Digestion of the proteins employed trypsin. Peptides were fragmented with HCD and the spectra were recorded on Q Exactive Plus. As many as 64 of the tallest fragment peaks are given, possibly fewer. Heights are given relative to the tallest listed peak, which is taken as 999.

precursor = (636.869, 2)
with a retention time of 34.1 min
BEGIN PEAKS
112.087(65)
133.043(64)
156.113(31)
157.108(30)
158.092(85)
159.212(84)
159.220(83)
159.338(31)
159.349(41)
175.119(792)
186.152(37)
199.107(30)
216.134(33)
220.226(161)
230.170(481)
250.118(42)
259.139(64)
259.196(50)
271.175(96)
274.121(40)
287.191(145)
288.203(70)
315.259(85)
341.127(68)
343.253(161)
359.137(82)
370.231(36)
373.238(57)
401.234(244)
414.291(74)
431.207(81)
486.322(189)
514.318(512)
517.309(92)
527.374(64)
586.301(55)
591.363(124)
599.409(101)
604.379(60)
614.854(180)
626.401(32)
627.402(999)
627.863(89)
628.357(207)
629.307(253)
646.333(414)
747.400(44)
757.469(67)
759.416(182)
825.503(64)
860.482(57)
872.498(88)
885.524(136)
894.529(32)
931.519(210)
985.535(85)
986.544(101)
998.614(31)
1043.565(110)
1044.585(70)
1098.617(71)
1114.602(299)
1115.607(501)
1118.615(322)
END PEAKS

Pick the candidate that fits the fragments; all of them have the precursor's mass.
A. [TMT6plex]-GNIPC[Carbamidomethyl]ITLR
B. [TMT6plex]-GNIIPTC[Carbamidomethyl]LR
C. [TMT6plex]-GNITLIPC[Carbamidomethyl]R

B, peptide [TMT6plex]-GNIIPTC[Carbamidomethyl]LR.

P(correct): 99%
Interpreted peaks: immonium R-NH3 112.087; immonium C(cam) 133.043; y1-H2O 157.108; y1-NH3 158.092; y1 175.119; int(PT) 199.107; cleaved tag 230.170; a1 259.196; y2-NH3 271.175; int(C[Carbamidomethyl]L) 274.121; b1 287.191; y2 288.203; int(PTC[Carbamidomethyl]-H2O) 341.127; int(PTC[Carbamidomethyl]) 359.137; a2 373.238; b2 401.234; y3-NH3 431.207; a3 486.322; b3 514.318; a4 599.409; b4 627.402; prec-H2O²⁺ 627.863; prec-NH3²⁺ 628.357; y5-NH3 629.307; y5 646.333; y6 759.416; b6 825.503; y7 872.498; b7 985.535; y8 986.544; b8 1098.617
Further peaks fit a co-eluting peptide: [TMT6plex]-IALTEQITR (2+, m/z 637.39): b2 414.291; y4 517.309; b3 527.374; y6 747.400; b5 757.469; y7 860.482; b6 885.524; y8 931.519